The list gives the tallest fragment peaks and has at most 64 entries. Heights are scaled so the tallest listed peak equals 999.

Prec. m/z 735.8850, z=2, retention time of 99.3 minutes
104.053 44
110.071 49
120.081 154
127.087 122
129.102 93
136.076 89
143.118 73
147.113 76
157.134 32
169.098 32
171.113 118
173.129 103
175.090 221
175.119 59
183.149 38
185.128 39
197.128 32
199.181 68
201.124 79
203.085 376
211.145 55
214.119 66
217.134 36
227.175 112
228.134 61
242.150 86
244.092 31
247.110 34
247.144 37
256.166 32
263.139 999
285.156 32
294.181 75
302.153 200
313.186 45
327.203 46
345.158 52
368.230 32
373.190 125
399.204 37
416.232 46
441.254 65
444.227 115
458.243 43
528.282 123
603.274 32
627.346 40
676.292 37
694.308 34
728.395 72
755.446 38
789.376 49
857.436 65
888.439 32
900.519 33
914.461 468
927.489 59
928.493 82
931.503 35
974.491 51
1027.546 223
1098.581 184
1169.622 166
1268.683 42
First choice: AMVAALGETVSFFK
Confidence in the match: near certain
Mods: none | Theoretical neutral mass: 1469.7588 Da | Mass error: -2.3 ppm | Explained intensity: 56% | Bond coverage: 11 of 13 | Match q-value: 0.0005 | From protein: Orotidine 5'-phosphate decarboxylase (pyrF, A0A3G8M319) | Residues: 21-34 | Precursor neutral mass: 1469.755 Da | Residues the ladder does not order: A1-M2, S11-F12
Ion assignments: imm(M) 104.053, imm(F) 120.081, y1-H2O 129.102, internal-VA-CO 143.118, y1 147.113, internal-AL-CO 157.134, internal-VA 171.113, internal-TV-CO 173.129, a2 175.090, internal-AL 185.128, internal-TV 201.124, b2 203.085, internal-VAA 242.150, internal-AAL 256.166, y2 294.181, b3 302.153, internal-AALG 313.186, b4 373.190, a5 416.232, b5 444.227, y4 528.282, y5 627.346, y6 728.395, y7 857.436, y8 914.461, y9 1027.546, y10 1098.581, y11 1169.622, y12 1268.683

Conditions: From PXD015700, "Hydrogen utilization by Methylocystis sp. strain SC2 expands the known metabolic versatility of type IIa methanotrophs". The sample under study is from Methylocystis hydrogenophila. Sample conditions: strain: SC2; material: cells. The protein sample was treated with trypsin for digestion. The instrument was Q Exactive.